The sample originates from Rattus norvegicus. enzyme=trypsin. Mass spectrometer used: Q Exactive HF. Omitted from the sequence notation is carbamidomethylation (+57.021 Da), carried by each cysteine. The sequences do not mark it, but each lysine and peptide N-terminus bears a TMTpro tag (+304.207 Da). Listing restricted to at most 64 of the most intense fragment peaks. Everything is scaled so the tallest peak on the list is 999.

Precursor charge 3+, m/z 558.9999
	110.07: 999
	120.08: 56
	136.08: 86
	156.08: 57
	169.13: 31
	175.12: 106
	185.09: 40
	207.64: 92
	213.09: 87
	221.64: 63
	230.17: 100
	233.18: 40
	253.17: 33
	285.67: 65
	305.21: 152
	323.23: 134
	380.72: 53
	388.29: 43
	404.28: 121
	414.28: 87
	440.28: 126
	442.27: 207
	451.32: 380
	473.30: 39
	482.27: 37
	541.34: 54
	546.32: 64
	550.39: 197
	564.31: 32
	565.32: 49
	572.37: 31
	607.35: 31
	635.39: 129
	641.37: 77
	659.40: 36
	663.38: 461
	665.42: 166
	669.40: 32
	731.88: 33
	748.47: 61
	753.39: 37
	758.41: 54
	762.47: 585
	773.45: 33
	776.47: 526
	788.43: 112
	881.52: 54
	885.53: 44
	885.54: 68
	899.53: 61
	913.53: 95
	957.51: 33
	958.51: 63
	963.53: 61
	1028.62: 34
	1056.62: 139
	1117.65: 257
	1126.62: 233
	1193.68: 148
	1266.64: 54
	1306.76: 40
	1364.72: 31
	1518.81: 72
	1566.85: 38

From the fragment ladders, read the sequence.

Neutral mass 1673.978 Da (precursor m/z 558.9999, 3+).

y-ion ladder, read starting at the C-terminus, from H2O plus a proton (19.018):
y1 451.32: +432.30 = K(+304.21)
y2 550.39: +99.07 = V
y3 665.42: +115.03 = D
y4 762.47: +97.05 = P
y5 899.53: +137.06 = H
Going from the last y ion to the whole peptide (MH+): 775.46 = an unassigned stretch

b series (read from the N-terminus; start 1.007, a proton):
b1 404.28: +403.27 = V with the terminal +304.21
b2 564.31: +160.03 = C(+57.02)
b3 663.38: +99.07 = V
b4 776.47: +113.09 = L/I
b5 913.53: +137.06 = H

Assigned peptide VCVLHPDVK, theoretical mass 1673.978 Da. The masses do not tell L from I, so that choice is not read from the ladders.

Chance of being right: 0.99
Marked peaks: 110.07 immonium H | 185.09 int PD-CO | 213.09 int PD | 305.21 intact tag | 404.28 b(1) | 451.32 y(1) | 550.39 y(2) | 564.31 b(2) | 635.39 a(3) | 663.38 b(3) | 665.42 y(3) | 748.47 a(4) | 762.47 y(4) | 776.47 b(4) | 881.52 y(5)-H2O | 885.53 a(5) | 899.53 y(5) | 913.53 b(5)